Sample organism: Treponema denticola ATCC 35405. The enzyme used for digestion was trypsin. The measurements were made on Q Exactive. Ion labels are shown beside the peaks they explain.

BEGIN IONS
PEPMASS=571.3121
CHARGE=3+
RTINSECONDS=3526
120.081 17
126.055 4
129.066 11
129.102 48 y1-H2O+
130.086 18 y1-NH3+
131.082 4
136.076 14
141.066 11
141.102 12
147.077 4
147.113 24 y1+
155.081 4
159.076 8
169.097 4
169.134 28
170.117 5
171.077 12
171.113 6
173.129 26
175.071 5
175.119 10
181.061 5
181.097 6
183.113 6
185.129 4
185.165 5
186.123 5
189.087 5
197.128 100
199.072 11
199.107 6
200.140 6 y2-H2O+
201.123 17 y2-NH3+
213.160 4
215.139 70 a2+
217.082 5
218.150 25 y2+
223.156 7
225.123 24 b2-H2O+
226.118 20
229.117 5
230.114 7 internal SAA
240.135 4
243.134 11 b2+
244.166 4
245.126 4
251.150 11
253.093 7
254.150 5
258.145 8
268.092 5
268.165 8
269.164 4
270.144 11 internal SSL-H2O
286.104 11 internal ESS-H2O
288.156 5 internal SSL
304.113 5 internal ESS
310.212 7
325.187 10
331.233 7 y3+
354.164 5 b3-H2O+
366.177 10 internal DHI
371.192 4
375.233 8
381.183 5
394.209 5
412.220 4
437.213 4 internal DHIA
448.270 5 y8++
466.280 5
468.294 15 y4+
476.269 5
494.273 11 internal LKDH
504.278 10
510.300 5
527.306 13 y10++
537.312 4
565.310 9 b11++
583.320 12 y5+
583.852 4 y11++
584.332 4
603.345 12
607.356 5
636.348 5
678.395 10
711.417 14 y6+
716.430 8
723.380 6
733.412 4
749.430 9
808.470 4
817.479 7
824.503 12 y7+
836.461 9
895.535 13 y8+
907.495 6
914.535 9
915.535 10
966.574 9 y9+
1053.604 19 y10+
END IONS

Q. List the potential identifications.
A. ELESSLSAALKDHIAK
Confidence: firm

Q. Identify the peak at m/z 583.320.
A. The peak at m/z 583.320 belongs to y5+, i.e. the last 5 residues (DHIAK), charge 1+.

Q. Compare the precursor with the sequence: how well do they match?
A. With a calculated m/z of 571.3123, the error comes to -0.4 ppm.

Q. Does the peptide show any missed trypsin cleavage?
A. 1 missed: after K11.